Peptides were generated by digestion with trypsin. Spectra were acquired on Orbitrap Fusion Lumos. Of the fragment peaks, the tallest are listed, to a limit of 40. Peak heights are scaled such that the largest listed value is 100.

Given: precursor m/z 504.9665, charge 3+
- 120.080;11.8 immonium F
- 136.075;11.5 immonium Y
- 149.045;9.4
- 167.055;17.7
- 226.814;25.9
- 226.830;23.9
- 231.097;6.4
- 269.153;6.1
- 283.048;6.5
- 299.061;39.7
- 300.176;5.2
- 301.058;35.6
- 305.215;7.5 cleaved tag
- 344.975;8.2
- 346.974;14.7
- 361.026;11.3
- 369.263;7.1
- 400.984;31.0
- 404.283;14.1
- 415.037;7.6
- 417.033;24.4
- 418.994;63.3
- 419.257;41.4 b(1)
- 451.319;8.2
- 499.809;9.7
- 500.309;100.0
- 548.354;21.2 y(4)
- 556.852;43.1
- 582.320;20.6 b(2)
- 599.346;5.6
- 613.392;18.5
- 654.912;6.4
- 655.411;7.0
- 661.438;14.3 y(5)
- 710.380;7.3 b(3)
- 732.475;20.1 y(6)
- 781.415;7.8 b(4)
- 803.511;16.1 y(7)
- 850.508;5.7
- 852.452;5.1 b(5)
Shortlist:
1. [+304.2071]-NYQAALFILR	99%
Mods: a TMTpro tag on the N-terminus | Formula: C65[13C]7H114N16[15N]2O17 | Backbone bonds with an ion: 6 of 9 | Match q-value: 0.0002 | Measured neutral mass: 1511.878 Da